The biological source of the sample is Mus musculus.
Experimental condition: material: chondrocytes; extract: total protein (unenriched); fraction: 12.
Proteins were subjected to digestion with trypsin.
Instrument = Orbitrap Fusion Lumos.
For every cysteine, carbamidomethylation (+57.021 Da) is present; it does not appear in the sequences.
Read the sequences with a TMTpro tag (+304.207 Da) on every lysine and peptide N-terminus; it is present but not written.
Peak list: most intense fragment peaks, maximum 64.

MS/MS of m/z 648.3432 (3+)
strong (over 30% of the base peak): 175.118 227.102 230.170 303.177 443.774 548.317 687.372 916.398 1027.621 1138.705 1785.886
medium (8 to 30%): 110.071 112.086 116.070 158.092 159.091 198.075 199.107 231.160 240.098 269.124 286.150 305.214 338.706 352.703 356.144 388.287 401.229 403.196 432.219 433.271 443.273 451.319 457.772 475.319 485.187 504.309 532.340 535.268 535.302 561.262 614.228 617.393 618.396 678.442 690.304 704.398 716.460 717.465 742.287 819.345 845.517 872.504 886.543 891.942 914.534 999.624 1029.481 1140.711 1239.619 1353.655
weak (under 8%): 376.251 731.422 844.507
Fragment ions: 916.398 -> y7 | 175.118 -> y1 | 303.177 -> y2 | 687.372 -> b3-NH3 | 1027.621 -> b6 | 227.102 -> PE internal | 401.229 -> b4++ | 457.772 -> b5++ | 305.214 -> whole tag | 690.304 -> y5 | 1239.619 -> y10 | 1029.481 -> y8 | 356.144 -> PEE internal | 286.150 -> y2-NH3 | 561.262 -> y4 | 999.624 -> a6 | 819.345 -> y6 | 352.703 -> b3++ | 886.543 -> a5 | 158.092 -> y1-NH3 | 432.219 -> y3 | 614.228 -> PEEEE internal | 485.187 -> PEEE internal | 1353.655 -> y11 | 914.534 -> b5 | 199.107 -> PE-CO internal | 742.287 -> PEEEEQ internal | 112.086 -> Imm-R-NH3 | 704.398 -> b3 | 231.160 -> b1++
ID: RENPLLPEEEEQR - 0.99
Formula: C76[13C]7H136N22[15N]2O29 | Precursor error: -0.1 ppm | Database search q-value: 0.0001 | From protein: Eukaryotic translation initiation factor 4 gamma 2 (Eif4g2, Q62448) | Location: 188-200 | Taxon: Mus musculus | Neutral mass: 1942.008 Da | Residues the ladder does not order: none